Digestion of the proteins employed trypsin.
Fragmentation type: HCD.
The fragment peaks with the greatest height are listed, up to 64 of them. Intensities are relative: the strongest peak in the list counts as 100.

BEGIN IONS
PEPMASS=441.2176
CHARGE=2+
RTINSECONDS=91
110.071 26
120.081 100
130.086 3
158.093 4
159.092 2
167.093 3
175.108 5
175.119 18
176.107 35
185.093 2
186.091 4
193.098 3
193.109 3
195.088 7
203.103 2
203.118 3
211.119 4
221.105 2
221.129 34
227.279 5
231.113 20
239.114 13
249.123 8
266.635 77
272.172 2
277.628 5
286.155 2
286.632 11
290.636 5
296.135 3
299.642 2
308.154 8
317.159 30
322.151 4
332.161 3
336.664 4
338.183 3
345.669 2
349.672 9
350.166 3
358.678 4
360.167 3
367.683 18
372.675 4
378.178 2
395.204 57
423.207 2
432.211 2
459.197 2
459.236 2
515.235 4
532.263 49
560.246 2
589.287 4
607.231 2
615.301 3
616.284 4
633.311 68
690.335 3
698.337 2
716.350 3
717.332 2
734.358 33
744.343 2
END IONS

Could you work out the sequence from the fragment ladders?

Precursor m/z = 441.2176, charge = 2+, neutral mass = 880.421 Da.

y ladder as read from the C-terminus, with water plus a proton (19.018) as the base:
y1 175.119: +156.101 = R
y2 338.183: +163.064 = Y
y3 395.204: +57.021 = G
y4 532.263: +137.059 = H
y5 633.311: +101.048 = T
y6 734.358: +101.047 = T
Mass difference, last y ion to MH+: 147.07 = F

So the match is FTTHGYR, and its mass works out to 880.419 Da.

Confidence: very high
Peak assignments: imm(H) 110.071; imm(F) 120.081; y1-NH3 158.093; HG-CO internal 167.093; TT-CO internal 175.108; y1 175.119; TT-H2O internal 185.093; HG internal 195.088; TT internal 203.103; TH-CO internal 211.119; TH-H2O internal 221.105; a2 221.129; b2-H2O 231.113; TH internal 239.114; b2 249.123; y4²⁺ 266.635; THG internal 296.135; y5-H2O²⁺ 308.154; y5²⁺ 317.159; b3-H2O 332.161; y2 338.183; y6-H2O²⁺ 358.678; y6²⁺ 367.683; y3-NH3 378.178; y3 395.204; p-H2O²⁺ 432.211; THGY internal 459.197; y4-NH3 515.235; y4 532.263; y5-H2O 615.301; y5-NH3 616.284; y5 633.311; y6-H2O 716.350; y6-NH3 717.332; y6 734.358